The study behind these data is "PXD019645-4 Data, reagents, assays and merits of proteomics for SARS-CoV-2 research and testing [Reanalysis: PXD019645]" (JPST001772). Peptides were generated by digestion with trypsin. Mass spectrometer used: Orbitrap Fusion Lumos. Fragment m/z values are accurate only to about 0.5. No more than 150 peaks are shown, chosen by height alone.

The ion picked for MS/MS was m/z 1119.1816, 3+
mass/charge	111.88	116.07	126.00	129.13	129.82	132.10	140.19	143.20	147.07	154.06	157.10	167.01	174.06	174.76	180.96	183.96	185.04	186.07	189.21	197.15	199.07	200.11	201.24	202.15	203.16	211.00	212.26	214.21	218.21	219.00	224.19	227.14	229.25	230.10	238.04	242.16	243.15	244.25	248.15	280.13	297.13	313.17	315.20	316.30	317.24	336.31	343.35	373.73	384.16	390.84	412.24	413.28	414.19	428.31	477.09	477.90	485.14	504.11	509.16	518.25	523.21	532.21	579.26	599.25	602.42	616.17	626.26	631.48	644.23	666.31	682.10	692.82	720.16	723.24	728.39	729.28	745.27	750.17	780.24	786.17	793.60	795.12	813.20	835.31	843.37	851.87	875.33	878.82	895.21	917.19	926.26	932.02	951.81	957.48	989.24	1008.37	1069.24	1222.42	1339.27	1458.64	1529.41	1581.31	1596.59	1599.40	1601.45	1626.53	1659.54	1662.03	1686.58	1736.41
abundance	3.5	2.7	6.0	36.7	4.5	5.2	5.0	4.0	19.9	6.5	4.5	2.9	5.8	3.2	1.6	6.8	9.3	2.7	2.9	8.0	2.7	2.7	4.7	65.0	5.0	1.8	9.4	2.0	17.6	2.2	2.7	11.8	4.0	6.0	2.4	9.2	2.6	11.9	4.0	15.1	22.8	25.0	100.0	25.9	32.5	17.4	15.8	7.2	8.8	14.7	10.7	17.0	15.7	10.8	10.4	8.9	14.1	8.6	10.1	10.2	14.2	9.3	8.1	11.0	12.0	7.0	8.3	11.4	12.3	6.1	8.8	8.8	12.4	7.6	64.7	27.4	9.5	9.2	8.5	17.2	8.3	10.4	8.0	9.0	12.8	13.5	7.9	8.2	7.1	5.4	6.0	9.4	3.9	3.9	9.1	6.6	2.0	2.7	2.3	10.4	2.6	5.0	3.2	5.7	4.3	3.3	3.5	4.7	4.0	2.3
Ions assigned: 315.20 -> b3, 202.15 -> b2, 728.39 -> y7, 129.13 -> y1-H2O, 317.24 -> y3, 729.28 -> y7 M+1, 297.13 -> b3-H2O, 147.07 -> y1, 218.21 -> y2, 851.87 -> y16-H2O++, 843.37 -> y8, 631.48 -> y6, 185.04 -> b2-NH3, 174.06 -> a2
Candidates, best first:
#1 NSLVSENEM(ox)MNEKLDQLDGSFDDPNTVVAK (50%)
#2 NSLVSENEMM(ox)NEKLDQLDGSFDDPNTVVAK (40%)
The doubt is over which residue is modified.